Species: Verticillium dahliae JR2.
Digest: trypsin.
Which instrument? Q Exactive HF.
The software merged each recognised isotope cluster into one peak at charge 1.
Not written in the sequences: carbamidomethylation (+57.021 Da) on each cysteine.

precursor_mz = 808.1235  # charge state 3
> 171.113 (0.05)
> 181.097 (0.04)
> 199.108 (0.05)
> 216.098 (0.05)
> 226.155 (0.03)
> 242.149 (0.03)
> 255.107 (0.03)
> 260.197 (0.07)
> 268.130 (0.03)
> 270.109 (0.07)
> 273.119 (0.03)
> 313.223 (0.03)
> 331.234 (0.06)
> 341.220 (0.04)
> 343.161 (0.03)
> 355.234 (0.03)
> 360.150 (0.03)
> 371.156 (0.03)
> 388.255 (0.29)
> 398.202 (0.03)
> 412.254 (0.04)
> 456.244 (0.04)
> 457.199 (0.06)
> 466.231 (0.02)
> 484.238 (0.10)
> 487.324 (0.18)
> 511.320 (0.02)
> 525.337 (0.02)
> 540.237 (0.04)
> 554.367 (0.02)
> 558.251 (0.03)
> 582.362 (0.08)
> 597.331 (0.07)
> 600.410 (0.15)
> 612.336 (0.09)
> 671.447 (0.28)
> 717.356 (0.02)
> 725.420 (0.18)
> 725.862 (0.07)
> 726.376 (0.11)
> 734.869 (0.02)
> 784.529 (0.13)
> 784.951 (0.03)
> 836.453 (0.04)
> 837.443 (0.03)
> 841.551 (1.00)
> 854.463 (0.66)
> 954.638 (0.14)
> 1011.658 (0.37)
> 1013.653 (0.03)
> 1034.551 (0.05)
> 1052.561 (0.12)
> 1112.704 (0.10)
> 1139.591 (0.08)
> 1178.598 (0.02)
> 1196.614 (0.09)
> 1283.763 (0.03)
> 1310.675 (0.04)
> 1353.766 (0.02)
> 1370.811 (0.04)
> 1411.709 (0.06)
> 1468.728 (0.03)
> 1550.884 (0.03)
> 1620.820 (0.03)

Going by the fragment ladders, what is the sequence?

For precursor m/z 808.1235 and charge 3+: neutral mass 2421.349 Da.

The y ladder begins at 19.018 (water plus a proton) and is read from the C-terminus:
y2 260.197: +241.179 = a gap consistent with K + L/I
y3 331.234: +71.037 = A
y4 388.255: +57.021 = G
y5 487.324: +99.069 = V
y6 600.410: +113.086 = L/I
y7 671.447: +71.037 = A
y8 784.529: +113.082 = L/I
y9 841.551: +57.022 = G
y10 954.638: +113.087 = L/I
y11 1011.658: +57.020 = G
y12 1112.704: +101.046 = T
y14 1283.763: +171.059 = a gap consistent with G + N
y15 1370.811: +87.048 = S
Final y -> MH+: 1051.54 = residues not identified by this step

b ladder, starting at 1.007 for a proton, read from the N-terminus:
b2 226.155: +225.148 = a gap consistent with K + P
b4 398.202: +172.047 = a gap consistent with D + G
b6 612.336: +214.134 = a gap consistent with L/I + T
b7 725.420: +113.084 = L/I
b8 854.463: +129.043 = E
b10 1052.561: +198.098 = a gap consistent with P + T
b11 1139.591: +87.030 = S
b12 1196.614: +57.023 = G
b14 1411.709: +215.095 = a gap consistent with N + T, or Q + S
b15 1468.728: +57.019 = G

Across the two ladders, b 1196.614 to the complement of y 1112.704: 114.05 = N

These singly charged ions give only part of the sequence: [225.148][172.047][214.134]LE[198.098]SGNTGLGLALVGA[241.179]. Any L could be I.

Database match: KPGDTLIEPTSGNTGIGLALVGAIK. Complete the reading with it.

Gap 225.148 -> KP (225.148)
Gap 172.047 -> GD (172.048)
Gap 214.134 -> TL (214.132)
Gap 198.098 -> PT (198.100)
Gap 241.179 -> IK (241.179)
Its calculated mass is 2421.348 Da, and the precursor gives 2421.349.

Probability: 99%
Assignments: 260.197 y2; 331.234 y3; 388.255 y4; 487.324 y5; 600.410 y6; 671.447 y7; 784.529 y8; 841.551 y9; 954.638 y10; 1011.658 y11; 1112.704 y12; 1283.763 y14; 1370.811 y15; 784.951 y17++; 226.155 b2; 398.202 b4; 612.336 b6; 725.420 b7; 854.463 b8; 1052.561 b10; 1139.591 b11; 1196.614 b12; 1411.709 b14; 1468.728 b15; 734.869 b15++; 313.223 y3-H2O; 1353.766 y15-NH3; 1550.884 y17-H2O; 836.453 b8-H2O; 837.443 b8-NH3; 1034.551 b10-H2O; 1178.598 b12-H2O; 725.862 b15-H2O++; 1620.820 b17-H2O; 171.113 int(GI); 181.097 int(PT-H2O); 199.108 int(PT); 216.098 int(NT); 242.149 int(GLA); 255.107 int(GNT-H2O); 270.109 int(PGD); 273.119 int(GNT); 341.220 int(GIGL); 343.161 int(PTSG); 355.234 int(IGLA); 360.150 int(TSGN); 371.156 int(PGDT); 484.238 int(PGDTL); 558.251 int(PTSGNT)